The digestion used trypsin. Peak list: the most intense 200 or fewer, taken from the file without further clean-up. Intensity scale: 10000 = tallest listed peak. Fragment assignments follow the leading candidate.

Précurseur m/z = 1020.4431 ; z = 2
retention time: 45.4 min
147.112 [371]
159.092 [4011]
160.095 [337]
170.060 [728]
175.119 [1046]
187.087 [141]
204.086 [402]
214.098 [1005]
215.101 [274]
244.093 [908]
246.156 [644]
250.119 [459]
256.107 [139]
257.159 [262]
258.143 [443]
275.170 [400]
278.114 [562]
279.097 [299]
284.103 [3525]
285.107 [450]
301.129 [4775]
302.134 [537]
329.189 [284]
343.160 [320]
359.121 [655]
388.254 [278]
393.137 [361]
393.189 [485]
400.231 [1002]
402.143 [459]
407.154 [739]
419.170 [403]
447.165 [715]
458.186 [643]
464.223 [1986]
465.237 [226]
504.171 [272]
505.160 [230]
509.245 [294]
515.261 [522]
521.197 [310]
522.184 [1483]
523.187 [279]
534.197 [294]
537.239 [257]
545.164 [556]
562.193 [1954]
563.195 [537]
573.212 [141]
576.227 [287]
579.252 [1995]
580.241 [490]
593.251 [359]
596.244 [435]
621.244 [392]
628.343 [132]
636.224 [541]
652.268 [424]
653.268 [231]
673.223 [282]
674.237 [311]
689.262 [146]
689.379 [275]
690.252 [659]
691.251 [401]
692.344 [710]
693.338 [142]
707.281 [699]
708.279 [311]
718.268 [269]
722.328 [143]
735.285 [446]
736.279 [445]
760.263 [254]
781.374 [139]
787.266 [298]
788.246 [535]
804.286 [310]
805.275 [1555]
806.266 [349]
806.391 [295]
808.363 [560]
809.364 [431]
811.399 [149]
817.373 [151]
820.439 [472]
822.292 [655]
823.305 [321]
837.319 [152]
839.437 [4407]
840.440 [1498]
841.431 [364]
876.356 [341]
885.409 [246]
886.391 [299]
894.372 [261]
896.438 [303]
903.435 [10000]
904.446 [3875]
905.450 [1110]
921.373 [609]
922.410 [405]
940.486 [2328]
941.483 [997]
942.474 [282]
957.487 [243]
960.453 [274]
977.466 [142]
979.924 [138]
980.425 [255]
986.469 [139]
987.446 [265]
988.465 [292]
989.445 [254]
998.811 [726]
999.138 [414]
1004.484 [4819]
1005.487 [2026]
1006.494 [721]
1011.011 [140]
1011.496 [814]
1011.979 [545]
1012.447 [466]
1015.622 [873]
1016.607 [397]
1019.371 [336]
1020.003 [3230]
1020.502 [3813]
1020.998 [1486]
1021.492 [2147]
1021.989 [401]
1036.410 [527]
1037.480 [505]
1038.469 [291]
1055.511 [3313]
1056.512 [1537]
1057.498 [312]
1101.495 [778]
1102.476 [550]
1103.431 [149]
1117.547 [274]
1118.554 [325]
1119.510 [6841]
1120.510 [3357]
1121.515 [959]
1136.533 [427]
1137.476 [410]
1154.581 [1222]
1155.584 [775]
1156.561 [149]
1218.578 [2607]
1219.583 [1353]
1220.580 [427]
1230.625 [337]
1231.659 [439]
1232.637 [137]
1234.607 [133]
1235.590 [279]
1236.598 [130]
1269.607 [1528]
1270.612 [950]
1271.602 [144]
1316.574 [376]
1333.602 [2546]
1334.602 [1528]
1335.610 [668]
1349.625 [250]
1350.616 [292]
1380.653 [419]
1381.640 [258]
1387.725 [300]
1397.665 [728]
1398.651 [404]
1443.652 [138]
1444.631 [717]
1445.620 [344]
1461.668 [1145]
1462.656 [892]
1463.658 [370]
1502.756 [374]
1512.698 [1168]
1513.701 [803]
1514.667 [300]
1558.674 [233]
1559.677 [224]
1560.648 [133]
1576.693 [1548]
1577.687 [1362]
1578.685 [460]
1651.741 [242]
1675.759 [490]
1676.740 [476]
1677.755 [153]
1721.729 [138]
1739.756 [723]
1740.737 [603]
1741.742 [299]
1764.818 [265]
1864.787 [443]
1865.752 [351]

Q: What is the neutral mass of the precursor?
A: Computed: 2038.872 Da. Method: (m/z − 1.00728) × 2.

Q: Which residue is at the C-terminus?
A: Arginine (R)

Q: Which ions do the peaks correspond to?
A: y1 175.119, y2 246.156, y3 393.189, y4 464.223, y5 579.252, y6 692.344, y7 806.391, y8 903.435, y9 1004.484, y10 1119.510, y11 1218.578, y12 1333.602, y13 1461.668, y14 1576.693, y15 1739.756, b2 301.129, b5 707.281, b6 822.292, b7 921.373, b8 1036.410, b16 1865.752, y4-CH4SO 400.231, y5-CH4SO 515.261, y6-CH4SO 628.343, y8-CH4SO 839.437, y9-CH4SO 940.486, y9-H2O 986.469, y9-NH3 987.446, y10-CH4SO 1055.511, y10-H2O 1101.495, y10-NH3 1102.476, y11-CH4SO 1154.581, y12-CH4SO 1269.607, y12-NH3 1316.574, y13-CH4SO 1397.665, y13-H2O 1443.652, y13-NH3 1444.631, y13-H2O^2+ 722.328, y14-CH4SO 1512.698, y15-CH4SO 1675.759, y15-H2O 1721.729, b2-NH3 284.103, b3-NH3 447.165, b4-NH3 562.193, b5-H2O 689.262, b5-NH3 690.252, b6-H2O 804.286, b6-NH3 805.275, internal DV 215.101, internal DQ 244.093, internal NY-CO 250.119, internal NY 278.114, internal YD 279.097, internal QDV 343.160, internal DQD 359.121, internal NYD 393.137, internal YDQ 407.154, internal DQDV 458.186, internal NYDQ 521.197, internal YDQD 522.184, imm. W 159.092, imm. W isotope 160.095, b2-NH3 isotope 285.107, b2 isotope 302.134, internal YDQD isotope 523.187, b4-NH3 isotope 563.195, b5-NH3 isotope 691.251, b5 isotope 708.279, y8-CH4SO isotope 840.440, y8 isotope 904.446, y8 2nd isotope 905.450, y9-CH4SO isotope 941.483, y9 isotope 1005.487, y9 2nd isotope 1006.494, y10-CH4SO isotope 1056.512, y10 isotope 1120.510, y10 2nd isotope 1121.515, y11-CH4SO isotope 1155.584, y11 isotope 1219.583, y11 2nd isotope 1220.580, y12-CH4SO isotope 1270.612, y12 isotope 1334.602, y12 2nd isotope 1335.610, y14-CH4SO isotope 1513.701, y14 isotope 1577.687, y14 2nd isotope 1578.685

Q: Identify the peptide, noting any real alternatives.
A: WNYDQDVDTPNLDAM[Oxidation]AR (high, 99%)

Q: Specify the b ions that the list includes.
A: b2, b5, b6, b7, b8 and b16.

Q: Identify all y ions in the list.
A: y1, y2, y3, y4, y5, y6, y7, y8, y9, y10, y11, y12, y13, y14 and y15.

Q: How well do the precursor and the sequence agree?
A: A theoretical m/z of 1020.4418 puts the error at +1.3 ppm.

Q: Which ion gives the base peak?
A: At m/z 903.435 the ion is y8, which denotes the last 8 residues (PNLDAMAR), charge 1+.